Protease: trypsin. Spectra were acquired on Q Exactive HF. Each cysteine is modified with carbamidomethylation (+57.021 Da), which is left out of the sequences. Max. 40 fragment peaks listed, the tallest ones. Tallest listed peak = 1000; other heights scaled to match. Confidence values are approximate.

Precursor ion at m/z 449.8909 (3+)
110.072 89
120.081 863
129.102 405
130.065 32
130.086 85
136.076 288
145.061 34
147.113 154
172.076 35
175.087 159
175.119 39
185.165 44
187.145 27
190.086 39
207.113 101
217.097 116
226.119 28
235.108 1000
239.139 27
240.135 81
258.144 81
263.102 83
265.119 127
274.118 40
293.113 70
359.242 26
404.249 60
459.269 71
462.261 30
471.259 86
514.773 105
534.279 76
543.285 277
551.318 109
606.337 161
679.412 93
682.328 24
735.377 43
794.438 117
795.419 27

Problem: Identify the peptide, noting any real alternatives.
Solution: DFGSFDKFKEK
Conf.: almost certain
Runners-up: nothing close

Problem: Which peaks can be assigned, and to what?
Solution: 120.081 = imm(F), 129.102 = y1-18, 130.086 = y1-17, 145.061 = GS internal, 147.113 = y1, 235.108 = a2, 258.144 = y2-18, 263.102 = b2, 404.249 = y3, 471.259 = y7^2+, 514.773 = y8^2+, 534.279 = y9-18^2+, 543.285 = y9^2+, 551.318 = y4, 679.412 = y5, 794.438 = y6

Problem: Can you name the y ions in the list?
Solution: y1, y3, y4, y5, y6, y7, y8 and y9.

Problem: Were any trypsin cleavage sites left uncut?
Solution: 2 in total, after K7 and K9.

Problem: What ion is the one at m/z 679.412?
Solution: Identity of m/z 679.412: y5 - the last 5 residues (KFKEK), charge 1+.

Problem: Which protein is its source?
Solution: Superoxide dismutase [Mn], mitochondrial (SOD2, P04179), residues 124 to 134.